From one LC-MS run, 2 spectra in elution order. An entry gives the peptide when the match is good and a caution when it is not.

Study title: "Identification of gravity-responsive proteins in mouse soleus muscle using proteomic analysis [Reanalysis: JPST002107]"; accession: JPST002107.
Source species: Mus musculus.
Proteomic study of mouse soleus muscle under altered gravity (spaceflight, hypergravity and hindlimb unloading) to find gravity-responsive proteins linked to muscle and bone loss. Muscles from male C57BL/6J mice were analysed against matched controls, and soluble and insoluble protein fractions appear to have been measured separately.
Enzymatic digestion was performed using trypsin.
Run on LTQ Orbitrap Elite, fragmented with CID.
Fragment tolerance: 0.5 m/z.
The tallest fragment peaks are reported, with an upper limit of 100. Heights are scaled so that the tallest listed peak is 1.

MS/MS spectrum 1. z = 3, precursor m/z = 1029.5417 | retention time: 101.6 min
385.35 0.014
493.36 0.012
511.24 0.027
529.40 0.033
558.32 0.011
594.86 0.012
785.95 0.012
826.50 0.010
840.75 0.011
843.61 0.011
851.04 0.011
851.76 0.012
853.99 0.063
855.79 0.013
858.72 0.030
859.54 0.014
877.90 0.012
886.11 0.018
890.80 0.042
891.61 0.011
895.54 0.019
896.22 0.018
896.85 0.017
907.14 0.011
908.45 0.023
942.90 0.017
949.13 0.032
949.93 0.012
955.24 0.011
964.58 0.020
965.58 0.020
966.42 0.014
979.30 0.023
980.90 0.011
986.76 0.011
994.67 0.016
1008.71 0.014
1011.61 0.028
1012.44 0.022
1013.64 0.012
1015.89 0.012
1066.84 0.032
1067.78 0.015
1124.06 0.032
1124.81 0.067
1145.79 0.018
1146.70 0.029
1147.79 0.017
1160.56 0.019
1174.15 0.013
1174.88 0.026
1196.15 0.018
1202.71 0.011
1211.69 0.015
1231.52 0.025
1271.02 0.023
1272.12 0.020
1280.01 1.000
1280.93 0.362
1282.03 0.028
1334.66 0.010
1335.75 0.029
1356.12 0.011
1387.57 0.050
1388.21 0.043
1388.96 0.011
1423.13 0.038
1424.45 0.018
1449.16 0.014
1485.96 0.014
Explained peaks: y16^2 at 858.72, y18^2 at 964.58, y20^2 at 1066.84, y21^2 at 1124.06, y23^2 at 1231.52, y24^2 at 1280.01, y26^2 at 1387.57, y27^2 at 1423.13, y27^3 at 949.13, b5 at 529.40, b5-H2O at 511.24
Match: ELASQPDVDGFLVGGASLKPEFVD[Carbamidomethyl]IINAK
Match probability: 0.15
Competing matches: ELASQPDVDGFLVGGASLKPE[Carbamidomethyl]FVDIINAK, 0.15; ELASQPDVDGFLVGGASLK[Carbamidomethyl]PEFVDIINAK, 0.10
Too few site-determining ions to place the modification firmly.

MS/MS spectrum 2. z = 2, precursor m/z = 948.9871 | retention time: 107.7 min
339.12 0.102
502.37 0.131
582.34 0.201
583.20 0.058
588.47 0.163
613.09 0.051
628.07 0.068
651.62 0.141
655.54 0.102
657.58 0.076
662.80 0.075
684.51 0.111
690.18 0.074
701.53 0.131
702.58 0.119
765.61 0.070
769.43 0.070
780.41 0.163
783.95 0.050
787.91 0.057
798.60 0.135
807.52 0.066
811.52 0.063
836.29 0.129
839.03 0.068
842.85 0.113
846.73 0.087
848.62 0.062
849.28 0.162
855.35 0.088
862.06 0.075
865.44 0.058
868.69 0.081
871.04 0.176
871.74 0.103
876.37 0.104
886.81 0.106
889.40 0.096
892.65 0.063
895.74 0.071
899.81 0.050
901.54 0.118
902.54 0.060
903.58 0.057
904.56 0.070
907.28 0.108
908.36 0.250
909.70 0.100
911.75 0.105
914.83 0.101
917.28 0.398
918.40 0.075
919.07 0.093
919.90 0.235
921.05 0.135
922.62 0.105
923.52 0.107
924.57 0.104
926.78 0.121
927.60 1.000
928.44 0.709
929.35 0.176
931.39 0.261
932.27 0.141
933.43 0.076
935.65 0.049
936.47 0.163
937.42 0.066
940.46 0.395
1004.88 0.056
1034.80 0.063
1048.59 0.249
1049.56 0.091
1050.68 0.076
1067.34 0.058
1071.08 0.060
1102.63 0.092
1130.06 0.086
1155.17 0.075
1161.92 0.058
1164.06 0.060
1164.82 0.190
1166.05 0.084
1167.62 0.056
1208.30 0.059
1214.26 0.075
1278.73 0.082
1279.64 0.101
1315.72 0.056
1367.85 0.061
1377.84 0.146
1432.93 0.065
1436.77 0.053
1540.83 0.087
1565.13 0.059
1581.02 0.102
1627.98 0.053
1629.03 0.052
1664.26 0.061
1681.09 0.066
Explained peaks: y5 at 588.47, y6 at 701.53, y7 at 848.62, y9 at 1048.59, y10^2 at 582.34, y11 at 1278.73, y12 at 1377.84, y13 at 1540.83, y14 at 1627.98, y15^2 at 871.04, b7 at 849.28, b13 at 1581.02, y6-NH3 at 684.51, y8-H2O at 901.54, b3-H2O at 339.12, b4-H2O at 502.37, p-H2O^2 at 940.46, y14+i at 1629.03
Match: [Carbamyl]-LLSYVDDEAFIRDVAK
Match probability: 0.85
Competing matches: n/a
Formula: C85H133N21O28
Intensity explained: 21%
Order not shown by the fragments: E8-A9, R12-D13, V14-K16